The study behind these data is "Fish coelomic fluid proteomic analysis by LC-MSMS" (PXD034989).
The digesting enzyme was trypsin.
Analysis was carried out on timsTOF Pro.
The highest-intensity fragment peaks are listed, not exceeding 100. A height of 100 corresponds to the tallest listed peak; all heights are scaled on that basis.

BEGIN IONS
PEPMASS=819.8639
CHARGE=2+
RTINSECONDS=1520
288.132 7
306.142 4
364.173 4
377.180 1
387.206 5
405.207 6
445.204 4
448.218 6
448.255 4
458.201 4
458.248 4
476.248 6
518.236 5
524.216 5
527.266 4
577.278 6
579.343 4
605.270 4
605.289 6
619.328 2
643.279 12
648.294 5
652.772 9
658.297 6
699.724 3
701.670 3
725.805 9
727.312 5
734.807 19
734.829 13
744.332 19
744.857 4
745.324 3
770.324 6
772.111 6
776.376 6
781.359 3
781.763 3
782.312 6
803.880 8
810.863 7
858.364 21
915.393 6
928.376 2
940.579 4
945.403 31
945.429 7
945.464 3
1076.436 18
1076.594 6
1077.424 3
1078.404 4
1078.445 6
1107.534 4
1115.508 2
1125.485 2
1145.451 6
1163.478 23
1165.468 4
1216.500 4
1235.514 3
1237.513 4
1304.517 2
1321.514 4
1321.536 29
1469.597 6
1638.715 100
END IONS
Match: VAFSASMSNTEDSHR
Confidence: almost certain
Modified residues: none
Elemental formula: C66H103N21O26S
Precursor error: +1.7 ppm
Cleavages seen: 11 of 14
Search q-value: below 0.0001
From protein: Cerebellin 11 (A0A8C1PV68)
Protein positions: 97-111
Measured neutral mass: 1637.713 Da
Peak annotations: 1638.715: precursor | 945.403: y8 | 1321.536: y12 | 1163.478: y10 | 858.364: y7 | 734.807: y13++ | 744.332: y6 | 1076.436: y9 | 643.279: y5 | 652.772: y12-NH3++ | 725.805: y13-H2O++ | 288.132: int(AFS-H2O) | 810.863: precursor-H2O++ | 476.248: b5 | 770.324: y14++ | 405.207: b4 | 1145.451: y10-H2O | 727.312: y6-NH3 | 387.206: b4-H2O | 306.142: int(AFS) | 458.248: b5-H2O | 448.255: a5 | 1216.500: y11-H2O | 781.359: b8 | 928.376: y8-NH3 | 1125.485: b11 | 1304.517: y12-NH3 | 377.180: int(AFSA)